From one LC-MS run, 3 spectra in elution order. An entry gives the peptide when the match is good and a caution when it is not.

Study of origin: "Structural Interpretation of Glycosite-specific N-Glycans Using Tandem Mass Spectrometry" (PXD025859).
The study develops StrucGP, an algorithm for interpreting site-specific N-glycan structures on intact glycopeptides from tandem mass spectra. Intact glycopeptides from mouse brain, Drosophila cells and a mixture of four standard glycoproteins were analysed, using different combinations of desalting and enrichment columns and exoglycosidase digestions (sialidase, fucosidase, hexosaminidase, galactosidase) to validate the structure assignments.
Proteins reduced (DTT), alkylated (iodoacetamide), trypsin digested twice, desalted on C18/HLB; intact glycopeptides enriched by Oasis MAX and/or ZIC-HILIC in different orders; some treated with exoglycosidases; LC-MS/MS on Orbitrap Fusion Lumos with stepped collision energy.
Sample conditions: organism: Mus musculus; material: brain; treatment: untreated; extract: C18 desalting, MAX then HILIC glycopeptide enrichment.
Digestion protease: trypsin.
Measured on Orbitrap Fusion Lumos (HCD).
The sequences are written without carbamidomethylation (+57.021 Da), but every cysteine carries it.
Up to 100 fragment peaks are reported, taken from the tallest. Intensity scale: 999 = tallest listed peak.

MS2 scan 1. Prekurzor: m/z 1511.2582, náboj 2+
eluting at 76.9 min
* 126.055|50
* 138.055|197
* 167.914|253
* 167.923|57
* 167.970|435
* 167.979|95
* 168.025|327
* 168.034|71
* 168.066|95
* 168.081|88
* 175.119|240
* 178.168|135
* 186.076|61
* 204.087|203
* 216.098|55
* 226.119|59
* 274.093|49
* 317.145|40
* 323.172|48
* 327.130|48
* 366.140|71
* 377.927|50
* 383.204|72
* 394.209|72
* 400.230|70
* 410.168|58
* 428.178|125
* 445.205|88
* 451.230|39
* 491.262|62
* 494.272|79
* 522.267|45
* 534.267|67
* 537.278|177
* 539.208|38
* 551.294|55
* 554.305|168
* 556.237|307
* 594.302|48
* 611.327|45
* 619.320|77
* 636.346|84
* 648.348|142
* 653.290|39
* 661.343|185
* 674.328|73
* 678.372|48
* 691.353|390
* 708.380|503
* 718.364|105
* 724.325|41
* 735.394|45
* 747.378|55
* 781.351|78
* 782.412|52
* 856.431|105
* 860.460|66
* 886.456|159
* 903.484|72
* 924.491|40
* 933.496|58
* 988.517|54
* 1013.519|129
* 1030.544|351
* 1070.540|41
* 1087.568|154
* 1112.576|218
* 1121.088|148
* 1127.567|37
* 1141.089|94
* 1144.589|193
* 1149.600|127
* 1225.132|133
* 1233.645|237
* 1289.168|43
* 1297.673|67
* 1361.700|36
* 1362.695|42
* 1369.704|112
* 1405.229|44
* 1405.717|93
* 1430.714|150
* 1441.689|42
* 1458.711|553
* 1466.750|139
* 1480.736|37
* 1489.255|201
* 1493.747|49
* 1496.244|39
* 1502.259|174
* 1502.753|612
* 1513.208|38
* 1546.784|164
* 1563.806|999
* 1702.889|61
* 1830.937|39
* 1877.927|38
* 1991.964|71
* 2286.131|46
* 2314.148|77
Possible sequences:
* [Gln->pyro-Glu]-QTSQQPAGPPAQQRPPPQGGPPQPGPGPQR [99%]
Labelled peaks: 1563.806 (y16); 1502.753 (parent-17^2+); 1458.711 (b14); 708.380 (y7); 691.353 (y7-17); 1030.544 (y10); 556.237 (b5); 175.119 (y1); 1233.645 (y25^2+); 1112.576 (y22-17^2+); 1144.589 (y12); 537.278 (y5-17); 1502.259 (parent-18^2+); 554.305 (y5); 1546.784 (y16-17); 1087.568 (y11); 1430.714 (a14); 1121.088 (y22^2+); 1466.750 (y15); 1225.132 (y25-17^2+); 1013.519 (y10-17); 1149.600 (y23^2+); 428.178 (b4); 1369.704 (y14); 1141.089 (y23-17^2+); 445.205 (internal TSQQ); 781.351 (b8); 2314.148 (b23); 383.204 (y3-17); 394.209 (internal PPAQ); 1991.964 (b20); 400.230 (y3); 534.267 (internal PPPQGG); 1297.673 (y26^2+); 860.460 (y17^2+); 491.262 (internal PAGPPA); 1702.889 (y17-17); 226.119 (internal QP); 933.496 (y9); 410.168 (b4-18); 216.098 (internal SQ); 988.517 (y19^2+); 782.412 (y16^2+); 594.302 (y6-17); 678.372 (internal PPAQQR); 323.172 (internal PPQ); 2286.131 (a23); 522.267 (internal PPAQQ); 611.327 (y6); 1405.229 (y28^2+); 1289.168 (y26-17^2+); 1441.689 (b14-17); 724.325 (b7); 1070.540 (y11-17); 924.491 (y18^2+); 317.145 (internal TSQ); 653.290 (b6); 1830.937 (y18-17); 1877.927 (b18); 539.208 (b5-17); 1127.567 (y12-17); 1361.700 (y27^2+)

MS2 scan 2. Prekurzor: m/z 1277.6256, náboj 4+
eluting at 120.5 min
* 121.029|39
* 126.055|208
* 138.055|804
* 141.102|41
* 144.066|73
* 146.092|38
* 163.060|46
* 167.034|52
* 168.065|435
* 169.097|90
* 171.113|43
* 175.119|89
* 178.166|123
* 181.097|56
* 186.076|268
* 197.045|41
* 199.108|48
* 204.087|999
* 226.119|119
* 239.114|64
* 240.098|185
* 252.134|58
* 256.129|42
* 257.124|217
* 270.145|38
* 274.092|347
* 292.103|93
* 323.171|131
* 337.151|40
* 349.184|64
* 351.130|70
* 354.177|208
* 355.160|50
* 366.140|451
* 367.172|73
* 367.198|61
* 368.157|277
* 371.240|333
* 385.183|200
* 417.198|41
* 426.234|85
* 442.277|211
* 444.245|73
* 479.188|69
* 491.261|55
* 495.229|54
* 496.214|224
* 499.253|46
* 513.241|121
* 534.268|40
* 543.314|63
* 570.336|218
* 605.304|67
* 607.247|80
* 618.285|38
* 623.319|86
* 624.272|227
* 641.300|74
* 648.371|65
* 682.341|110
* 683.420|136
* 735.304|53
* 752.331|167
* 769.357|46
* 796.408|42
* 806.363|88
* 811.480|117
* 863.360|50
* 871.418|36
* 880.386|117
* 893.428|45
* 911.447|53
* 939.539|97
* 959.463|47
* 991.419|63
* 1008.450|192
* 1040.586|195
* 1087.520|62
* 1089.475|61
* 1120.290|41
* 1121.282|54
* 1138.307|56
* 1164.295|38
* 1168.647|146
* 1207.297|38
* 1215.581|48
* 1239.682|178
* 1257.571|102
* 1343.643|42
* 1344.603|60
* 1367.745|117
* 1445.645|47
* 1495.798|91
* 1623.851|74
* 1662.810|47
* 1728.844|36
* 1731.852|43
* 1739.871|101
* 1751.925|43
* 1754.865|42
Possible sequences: no confident match

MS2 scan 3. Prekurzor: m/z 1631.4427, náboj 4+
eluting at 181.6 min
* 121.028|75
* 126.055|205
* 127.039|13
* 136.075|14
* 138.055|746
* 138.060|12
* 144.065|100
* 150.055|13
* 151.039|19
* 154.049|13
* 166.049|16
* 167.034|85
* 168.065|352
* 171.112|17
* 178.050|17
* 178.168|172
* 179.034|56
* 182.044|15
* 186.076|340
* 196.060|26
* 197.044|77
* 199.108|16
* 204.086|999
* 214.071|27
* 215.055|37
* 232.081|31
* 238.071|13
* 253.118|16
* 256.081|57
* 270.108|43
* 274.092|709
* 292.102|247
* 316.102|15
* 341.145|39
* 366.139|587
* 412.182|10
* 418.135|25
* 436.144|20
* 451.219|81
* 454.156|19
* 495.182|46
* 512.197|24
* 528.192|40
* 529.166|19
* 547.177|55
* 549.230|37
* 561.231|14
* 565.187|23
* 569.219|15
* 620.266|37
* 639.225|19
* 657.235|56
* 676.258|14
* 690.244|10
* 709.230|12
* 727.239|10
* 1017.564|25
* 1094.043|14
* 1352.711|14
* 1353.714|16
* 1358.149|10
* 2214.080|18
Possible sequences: no confident match